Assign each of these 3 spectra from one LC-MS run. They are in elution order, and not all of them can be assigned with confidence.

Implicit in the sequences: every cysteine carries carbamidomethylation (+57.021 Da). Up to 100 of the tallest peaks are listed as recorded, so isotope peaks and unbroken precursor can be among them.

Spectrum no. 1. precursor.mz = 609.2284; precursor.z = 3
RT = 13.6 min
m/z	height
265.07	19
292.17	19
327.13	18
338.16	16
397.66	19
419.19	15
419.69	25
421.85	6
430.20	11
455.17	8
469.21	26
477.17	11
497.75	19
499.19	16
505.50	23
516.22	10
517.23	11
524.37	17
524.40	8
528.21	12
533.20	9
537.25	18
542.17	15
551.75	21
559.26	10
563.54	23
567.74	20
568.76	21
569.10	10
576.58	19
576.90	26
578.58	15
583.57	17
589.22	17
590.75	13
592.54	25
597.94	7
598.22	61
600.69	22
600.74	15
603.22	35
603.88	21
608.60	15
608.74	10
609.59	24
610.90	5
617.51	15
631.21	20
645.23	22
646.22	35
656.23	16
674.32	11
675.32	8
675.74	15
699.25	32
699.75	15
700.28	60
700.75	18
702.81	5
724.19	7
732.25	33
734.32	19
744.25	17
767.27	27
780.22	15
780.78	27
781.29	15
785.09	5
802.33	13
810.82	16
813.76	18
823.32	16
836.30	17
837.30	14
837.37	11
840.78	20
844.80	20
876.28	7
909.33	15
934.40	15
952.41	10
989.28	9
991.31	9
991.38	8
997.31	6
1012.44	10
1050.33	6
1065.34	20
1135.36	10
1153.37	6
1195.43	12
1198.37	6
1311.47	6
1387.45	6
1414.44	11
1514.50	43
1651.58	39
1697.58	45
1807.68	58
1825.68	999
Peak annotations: 537.25 (y5+), 674.32 (y6+), 837.37 (y7+), 419.19 (y7++), 952.41 (y8+), 1195.43 (y9+), 598.22 (y9++), 699.25 (y11++), 780.78 (y12++), 844.80 (y13++), 563.54 (y13+++), 516.22 (b4+), 645.23 (b9++), 732.25 (b11++), 934.40 (y8-H2O+), 589.22 (y9-H2O++), 836.30 (y13-NH3++), 499.19 (b4-NH3+), 576.58 (p-H3PO4+++), 603.22 (p-H2O+++), 1825.68 (p+), 675.32 (y6+ iso1), 699.75 (y11++ iso1)
Sequences that fit:
  HQYSDY(ph)DYHSSSEK (confidence 99%)
Molecular formula: C75H101N20O32P
Bond coverage: 10 of 13
From protein: Tight junction protein 2 (TJP2, Q9UDY2)

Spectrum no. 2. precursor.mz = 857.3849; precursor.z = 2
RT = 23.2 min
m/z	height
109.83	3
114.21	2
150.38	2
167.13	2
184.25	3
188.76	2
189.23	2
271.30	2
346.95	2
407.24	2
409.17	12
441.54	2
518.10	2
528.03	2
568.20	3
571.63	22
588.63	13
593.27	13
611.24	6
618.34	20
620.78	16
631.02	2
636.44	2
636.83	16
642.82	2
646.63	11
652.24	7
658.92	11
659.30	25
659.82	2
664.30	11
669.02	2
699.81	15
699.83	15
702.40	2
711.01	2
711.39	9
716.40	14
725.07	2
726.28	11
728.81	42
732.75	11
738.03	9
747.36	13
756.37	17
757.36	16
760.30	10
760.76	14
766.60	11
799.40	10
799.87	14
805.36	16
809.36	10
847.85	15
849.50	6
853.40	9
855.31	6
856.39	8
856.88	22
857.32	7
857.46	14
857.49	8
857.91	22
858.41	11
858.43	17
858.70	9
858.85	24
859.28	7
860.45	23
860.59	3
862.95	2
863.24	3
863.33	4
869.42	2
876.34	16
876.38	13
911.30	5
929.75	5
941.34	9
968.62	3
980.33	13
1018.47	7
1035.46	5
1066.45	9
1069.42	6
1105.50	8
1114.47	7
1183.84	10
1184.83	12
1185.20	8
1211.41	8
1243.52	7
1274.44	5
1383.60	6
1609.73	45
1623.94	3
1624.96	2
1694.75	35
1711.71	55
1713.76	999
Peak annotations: 716.40 (y6+), 860.45 (y8+), 620.78 (y10++), 664.30 (y11++), 699.81 (y12++), 799.87 (y14++), 941.34 (b8+), 747.36 (y13-H2O++), 593.27 (b6-H2O+), 980.33 (b9-H2O+), 1713.76 (p+)
Sequences that fit:
  DSLASHY(ph)SGVSQNIR (confidence 85%)
Molecular formula: C68H109N22O28P
Bond coverage: 7 of 14
From protein: 5'-3' DNA helicase ZGRF1 (ZGRF1, Q86YA3)

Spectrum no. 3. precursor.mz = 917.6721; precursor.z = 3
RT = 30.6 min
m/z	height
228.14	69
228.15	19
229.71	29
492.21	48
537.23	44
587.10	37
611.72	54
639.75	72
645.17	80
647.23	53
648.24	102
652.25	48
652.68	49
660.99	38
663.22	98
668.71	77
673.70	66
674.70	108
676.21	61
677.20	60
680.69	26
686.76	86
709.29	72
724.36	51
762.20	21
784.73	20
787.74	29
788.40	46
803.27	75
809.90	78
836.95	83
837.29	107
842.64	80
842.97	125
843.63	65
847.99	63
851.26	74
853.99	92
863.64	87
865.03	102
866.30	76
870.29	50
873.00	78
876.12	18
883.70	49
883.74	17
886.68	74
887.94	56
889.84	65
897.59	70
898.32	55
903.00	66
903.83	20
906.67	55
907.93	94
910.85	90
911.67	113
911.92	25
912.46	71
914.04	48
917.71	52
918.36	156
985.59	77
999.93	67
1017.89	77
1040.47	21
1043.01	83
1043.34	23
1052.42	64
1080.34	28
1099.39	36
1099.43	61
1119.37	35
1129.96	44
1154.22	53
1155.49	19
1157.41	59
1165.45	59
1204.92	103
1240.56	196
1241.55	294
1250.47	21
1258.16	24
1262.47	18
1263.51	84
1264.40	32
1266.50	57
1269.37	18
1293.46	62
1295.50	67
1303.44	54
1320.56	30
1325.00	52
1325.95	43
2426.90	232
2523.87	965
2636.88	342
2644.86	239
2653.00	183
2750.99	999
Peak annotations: 611.72 (y10++), 866.30 (y14++), 1099.39 (y18++), 2523.87 (y21+), 228.14 (b2+), 1204.92 (y20-H2O++), 537.23 (b5-NH3+), 911.67 (p-H2O+++), 2750.99 (p+)
Sequences that fit:
  INPDNYGMDLNS(ph)DDS(ph)TDDEAHPR (confidence 35%)
  INPDNYGMDLNS(ph)DDST(ph)DDEAHPR (confidence 10%)
  INPDNY(ph)GMDLNSDDS(ph)TDDEAHPR (confidence 5%)

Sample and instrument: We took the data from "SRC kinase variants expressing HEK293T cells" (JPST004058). The sample is from Homo sapiens. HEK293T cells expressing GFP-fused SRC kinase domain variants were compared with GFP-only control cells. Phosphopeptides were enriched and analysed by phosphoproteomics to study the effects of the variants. Lysate digested with EasyPep Mini kit; phosphopeptides enriched with High-Select TiO2 kit; LC-MS/MS. Experimental condition: strain: HEK293T; material: cell lysate; extract: TiO2 phosphopeptide enrichment. The peptides result from digestion with trypsin.